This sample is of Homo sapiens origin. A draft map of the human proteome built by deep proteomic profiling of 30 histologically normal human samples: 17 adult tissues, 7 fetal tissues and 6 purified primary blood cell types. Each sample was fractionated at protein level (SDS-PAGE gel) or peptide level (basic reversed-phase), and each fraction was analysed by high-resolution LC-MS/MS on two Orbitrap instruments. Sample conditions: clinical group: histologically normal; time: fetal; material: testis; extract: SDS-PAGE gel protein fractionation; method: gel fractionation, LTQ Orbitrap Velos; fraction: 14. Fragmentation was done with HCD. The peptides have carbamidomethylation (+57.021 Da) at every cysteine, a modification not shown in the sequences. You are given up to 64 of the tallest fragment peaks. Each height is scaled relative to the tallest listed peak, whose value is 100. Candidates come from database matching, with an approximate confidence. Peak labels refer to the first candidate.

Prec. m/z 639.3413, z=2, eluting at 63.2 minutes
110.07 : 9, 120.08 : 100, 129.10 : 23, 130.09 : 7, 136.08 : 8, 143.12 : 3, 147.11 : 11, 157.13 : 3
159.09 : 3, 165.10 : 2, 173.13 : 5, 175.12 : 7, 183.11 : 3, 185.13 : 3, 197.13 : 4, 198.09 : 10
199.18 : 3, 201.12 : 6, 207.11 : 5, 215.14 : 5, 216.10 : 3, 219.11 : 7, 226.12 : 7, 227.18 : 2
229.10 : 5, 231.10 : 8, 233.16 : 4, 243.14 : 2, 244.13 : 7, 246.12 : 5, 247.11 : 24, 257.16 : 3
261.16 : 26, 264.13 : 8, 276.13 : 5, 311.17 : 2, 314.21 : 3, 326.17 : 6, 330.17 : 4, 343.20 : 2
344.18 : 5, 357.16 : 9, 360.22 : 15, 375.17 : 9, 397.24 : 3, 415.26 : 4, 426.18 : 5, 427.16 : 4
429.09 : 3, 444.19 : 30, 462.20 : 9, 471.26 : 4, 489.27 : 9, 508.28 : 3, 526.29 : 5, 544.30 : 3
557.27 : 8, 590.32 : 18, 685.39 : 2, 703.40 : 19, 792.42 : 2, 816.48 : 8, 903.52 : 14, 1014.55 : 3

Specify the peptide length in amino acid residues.
11 residues long.

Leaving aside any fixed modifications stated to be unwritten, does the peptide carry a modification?
Yes: acetylation on the N-terminus.

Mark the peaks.
147.11: y1 +K
261.16: y2 +N
360.22: y3 +V
489.27: y4 +E
590.32: y5 +T
703.40: y6 +L
816.48: y7 +L
903.52: y8 +S
247.11: b2 +[Acetyl]-GF
375.17: b3 +Q
462.20: b4 +S
129.10: y1-H2O
130.09: y1-NH3
243.14: y2-H2O
244.13: y2-NH3
343.20: y3-NH3
471.26: y4-H2O
685.39: y6-H2O
1014.55: y9-NH3
229.10: b2-H2O
357.16: b3-H2O
444.19: b4-H2O
557.27: b5-H2O
219.11: a2
173.13: int. SL-CO
183.11: int. SL-H2O
197.13: int. LT-H2O
198.09: int. QS-H2O
199.18: int. LL-CO
201.12: int. SL
215.14: int. LT
216.10: int. QS
227.18: int. LL
231.10: int. TE
276.13: int. FQ
314.21: int. SLL
326.17: int. LTE-H2O
330.17: int. TEV
344.18: int. LTE
415.26: int. SLLT
120.08: immonium F

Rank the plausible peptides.
1. [Acetyl]-GFQSLLTEVNK | 99%

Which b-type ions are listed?
b2, b3 and b4.